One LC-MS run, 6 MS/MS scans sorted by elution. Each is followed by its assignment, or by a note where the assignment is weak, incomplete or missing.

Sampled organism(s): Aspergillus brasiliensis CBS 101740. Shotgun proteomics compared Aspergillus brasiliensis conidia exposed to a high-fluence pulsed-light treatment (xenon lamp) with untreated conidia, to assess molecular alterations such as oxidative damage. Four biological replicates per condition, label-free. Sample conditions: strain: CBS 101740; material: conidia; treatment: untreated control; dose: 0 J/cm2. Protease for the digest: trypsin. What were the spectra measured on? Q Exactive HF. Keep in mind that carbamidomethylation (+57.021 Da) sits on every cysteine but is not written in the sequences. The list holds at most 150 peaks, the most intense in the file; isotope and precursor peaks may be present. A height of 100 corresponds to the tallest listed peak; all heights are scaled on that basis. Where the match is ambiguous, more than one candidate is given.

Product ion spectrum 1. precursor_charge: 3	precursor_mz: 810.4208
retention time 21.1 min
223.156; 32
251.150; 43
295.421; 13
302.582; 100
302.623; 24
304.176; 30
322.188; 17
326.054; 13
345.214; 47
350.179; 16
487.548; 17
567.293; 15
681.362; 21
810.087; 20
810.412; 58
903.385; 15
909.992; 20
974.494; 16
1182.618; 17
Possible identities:
1. HLAHPVEGILNHSGEGVAQHPTK with an M+1 precursor 40%
2. HLAHPVEGILN[Deamidated]HSGEGVAQHPTK 20%
The 1 Da shift has two readings: isotope or deamidation.
Neutral mass: 2428.241 Da (M+1 peak)
Peaks accounted for under the best match: 345.21 y3+, 251.15 b2+, 223.16 a2+, 304.18 b3-H2O+, 681.36 y6+, 810.09 p+++, 322.19 b3+

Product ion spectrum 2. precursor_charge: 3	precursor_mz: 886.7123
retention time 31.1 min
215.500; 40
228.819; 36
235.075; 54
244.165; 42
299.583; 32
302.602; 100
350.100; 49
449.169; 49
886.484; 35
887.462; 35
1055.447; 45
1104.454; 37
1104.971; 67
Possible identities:
1. SM[Oxidation]DVVDDEDVDMDEADEETKKPK with an M+2 precursor 60%
Neutral mass: 2657.115 Da (M+2 peak)
Peaks accounted for: 235.08 b2+, 449.17 b4+, 350.10 b3+, 244.17 y2+

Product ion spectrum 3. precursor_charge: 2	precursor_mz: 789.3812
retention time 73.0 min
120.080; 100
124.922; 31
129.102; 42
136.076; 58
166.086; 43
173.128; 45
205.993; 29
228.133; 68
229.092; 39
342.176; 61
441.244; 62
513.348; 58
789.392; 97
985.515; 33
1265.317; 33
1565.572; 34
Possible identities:
1. INNVIIAGDEDQEF with an M+1 precursor 85%
Chemical formula: C68H105N17O26
Calculated monoisotopic mass: 1575.7417 Da
Bonds covered: 4 of 13
Organism: Aspergillus brasiliensis
Neutral mass: 1576.748 Da (M+1 peak)
Peaks accounted for: 120.08 immonium F, 228.13 b2+, 441.24 b4+, 342.18 b3+, 166.09 y1+, 229.09 internal NN

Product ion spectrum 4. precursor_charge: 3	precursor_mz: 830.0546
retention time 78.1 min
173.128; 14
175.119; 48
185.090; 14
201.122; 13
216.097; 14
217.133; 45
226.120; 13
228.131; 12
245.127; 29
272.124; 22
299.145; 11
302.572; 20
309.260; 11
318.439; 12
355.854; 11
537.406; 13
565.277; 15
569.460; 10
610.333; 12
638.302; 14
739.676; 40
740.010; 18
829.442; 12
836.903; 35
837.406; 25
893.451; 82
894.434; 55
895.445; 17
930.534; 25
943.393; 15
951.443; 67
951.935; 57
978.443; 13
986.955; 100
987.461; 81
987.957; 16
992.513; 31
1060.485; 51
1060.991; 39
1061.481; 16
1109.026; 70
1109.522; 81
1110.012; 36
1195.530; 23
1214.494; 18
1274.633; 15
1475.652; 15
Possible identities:
1. VGDPFANDTFQGPQVSQLQFDR plus a sodium ion in place of a proton (+21.982 Da), site not determined 40%
Neutral mass: 2487.142 Da
Peaks accounted for: 986.96 y17++, 893.45 y7+, 987.46 y17++ iso1, 1109.52 y19++ iso1, 1109.03 y19++, 951.44 y16++, 894.43 y15++, 1060.49 y18++, 175.12 y1+, 217.13 internal PF-CO, 1060.99 y18++ iso1, 992.51 y8+, 245.13 internal PF, 272.12 b3+, 1214.49 b11+, 987.96 y17++ iso2, 1274.63 y11+, 565.28 y4+, 216.10 internal SQ, 978.44 y17-NH3++, 226.12 internal PQ

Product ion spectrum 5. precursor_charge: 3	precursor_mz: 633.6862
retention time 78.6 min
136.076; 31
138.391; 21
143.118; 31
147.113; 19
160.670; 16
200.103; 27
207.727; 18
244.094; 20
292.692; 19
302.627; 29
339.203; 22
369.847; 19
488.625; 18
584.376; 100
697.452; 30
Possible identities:
1. AQQAGLFNEEIIPLQVK with an M+1 precursor 90%
Chemical formula: C86H140N22O26
Calculated monoisotopic mass: 1897.0309 Da
Bonds covered: 3 of 16
Organism: Aspergillus brasiliensis
Neutral mass: 1898.037 Da (M+1 peak)
Peaks accounted for: 584.38 y5+, 200.10 b2+, 339.20 internal PLQ, 244.09 internal NE, 147.11 y1+, 292.69 y5++

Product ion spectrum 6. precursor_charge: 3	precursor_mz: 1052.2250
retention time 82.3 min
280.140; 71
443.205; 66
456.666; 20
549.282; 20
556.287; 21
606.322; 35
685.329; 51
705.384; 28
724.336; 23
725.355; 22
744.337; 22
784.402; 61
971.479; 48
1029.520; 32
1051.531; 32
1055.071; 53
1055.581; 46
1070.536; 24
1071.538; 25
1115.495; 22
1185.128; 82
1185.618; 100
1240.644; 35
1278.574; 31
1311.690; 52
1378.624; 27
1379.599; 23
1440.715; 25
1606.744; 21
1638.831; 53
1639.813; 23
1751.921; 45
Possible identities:
1. AHAYIEVPYPFILGNGVAGIVHEVGSSVTR with an M+2 precursor 90%
Chemical formula: C145H222N38O41
Calculated monoisotopic mass: 3151.6455 Da
Bonds covered: 14 of 29
Organism: Aspergillus brasiliensis
Neutral mass: 3153.653 Da (M+2 peak)
Peaks accounted for: 1185.13 y23++, 280.14 b3+, 443.21 b4+, 784.40 b7+, 1055.07 y21++, 1638.83 y17+, 1311.69 y13+, 685.33 b6+, 971.48 y9+, 1055.58 y21++ iso1, 1751.92 y18+, 606.32 y6+, 1240.64 y12+, 705.38 y7+, 1071.54 y10+ iso1, 1070.54 y10+, 556.29 b5+